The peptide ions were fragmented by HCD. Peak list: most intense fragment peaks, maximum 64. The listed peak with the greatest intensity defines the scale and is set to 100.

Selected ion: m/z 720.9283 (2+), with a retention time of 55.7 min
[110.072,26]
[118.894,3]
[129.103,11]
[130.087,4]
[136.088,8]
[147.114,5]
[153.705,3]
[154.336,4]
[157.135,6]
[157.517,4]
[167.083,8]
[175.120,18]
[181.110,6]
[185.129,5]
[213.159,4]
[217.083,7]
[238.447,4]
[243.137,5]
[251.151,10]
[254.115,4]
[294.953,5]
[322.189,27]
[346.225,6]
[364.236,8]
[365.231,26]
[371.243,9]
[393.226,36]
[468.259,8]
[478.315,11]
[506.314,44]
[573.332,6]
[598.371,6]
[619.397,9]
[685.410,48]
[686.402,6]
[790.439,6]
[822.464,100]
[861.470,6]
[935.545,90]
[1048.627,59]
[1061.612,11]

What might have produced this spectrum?
AIAHLIHSLNPVR 0.99

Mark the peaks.
175.120 [y1]; 371.243 [y3]; 598.371 [y5]; 685.410 [y6]; 822.464 [y7]; 935.545 [y8]; 1048.627 [y9]; 185.129 [b2]; 393.226 [b4]; 506.314 [b5]; 619.397 [b6]; 468.259 [y4-NH3]; 157.135 [a2]; 365.231 [a4]; 478.315 [a5]; 251.151 [int HL]; 322.189 [int IAH]; 364.236 [int HLI]; 110.072 [Imm-H]

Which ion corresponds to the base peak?
The ion at m/z 822.464 is y7, corresponding to the last 7 residues (HSLNPVR), charge 1+.

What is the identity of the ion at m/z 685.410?
At m/z 685.410: y6, corresponding to the last 6 residues (SLNPVR), charge 1+.

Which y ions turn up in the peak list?
y1, y3, y5, y6, y7, y8 and y9.